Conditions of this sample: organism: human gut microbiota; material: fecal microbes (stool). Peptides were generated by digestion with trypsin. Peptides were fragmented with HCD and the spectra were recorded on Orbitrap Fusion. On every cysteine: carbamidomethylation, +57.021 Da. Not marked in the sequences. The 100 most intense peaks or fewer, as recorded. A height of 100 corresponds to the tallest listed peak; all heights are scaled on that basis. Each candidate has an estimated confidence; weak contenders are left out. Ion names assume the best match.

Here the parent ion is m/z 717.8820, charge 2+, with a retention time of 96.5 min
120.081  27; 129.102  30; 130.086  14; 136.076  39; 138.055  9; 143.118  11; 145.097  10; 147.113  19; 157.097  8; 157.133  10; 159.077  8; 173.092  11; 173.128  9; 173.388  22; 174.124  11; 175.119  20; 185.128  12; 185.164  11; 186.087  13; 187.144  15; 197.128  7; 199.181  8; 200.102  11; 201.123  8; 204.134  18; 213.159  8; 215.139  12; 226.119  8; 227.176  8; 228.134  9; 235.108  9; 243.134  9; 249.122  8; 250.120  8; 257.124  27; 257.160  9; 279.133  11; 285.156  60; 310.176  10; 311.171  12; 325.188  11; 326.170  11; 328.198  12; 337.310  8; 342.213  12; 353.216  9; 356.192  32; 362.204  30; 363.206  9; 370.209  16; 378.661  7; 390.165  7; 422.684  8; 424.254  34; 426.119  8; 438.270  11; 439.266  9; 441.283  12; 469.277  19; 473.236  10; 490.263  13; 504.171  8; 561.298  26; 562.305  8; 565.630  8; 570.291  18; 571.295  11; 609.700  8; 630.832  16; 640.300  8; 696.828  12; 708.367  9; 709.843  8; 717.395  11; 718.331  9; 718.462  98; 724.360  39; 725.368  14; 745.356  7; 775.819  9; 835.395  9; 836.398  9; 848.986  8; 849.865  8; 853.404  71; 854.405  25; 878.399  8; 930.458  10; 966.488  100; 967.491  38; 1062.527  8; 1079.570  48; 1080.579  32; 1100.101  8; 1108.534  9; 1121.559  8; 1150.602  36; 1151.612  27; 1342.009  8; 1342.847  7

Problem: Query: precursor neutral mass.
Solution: 1433.749 Da = 2 × (m/z − 1.00728).

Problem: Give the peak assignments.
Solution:
147.113,y1
204.134,y2
362.204,y4
490.263,y5
561.298,y6
724.360,y7
853.404,y8
966.488,y9
1079.570,y10
1150.602,y11
157.097,b2
285.156,b3
356.192,b4
469.277,b5
130.086,y1-NH3
473.236,y5-NH3
835.395,y8-H2O
630.832,y12-H2O²⁺
129.102,a2
257.160,a3
328.198,a4
441.283,a5
157.133,internal-AL-CO
159.077,internal-GT
185.128,internal-AL
186.087,internal-GQ
199.181,internal-LL-CO
200.102,internal-QA
215.139,internal-LE-CO
227.176,internal-LL
235.108,internal-YA
243.134,internal-LE
257.124,internal-GQA
370.209,internal-GQAL
136.076,immonium Y
363.206,y4 13C
562.305,y6 13C
725.368,y7 13C
836.398,y8-H2O 13C
854.405,y8 13C
967.491,y9 13C
1080.579,y10 13C
1151.612,y11 13C

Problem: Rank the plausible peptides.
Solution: VGQALLEYAQGTGK 0.99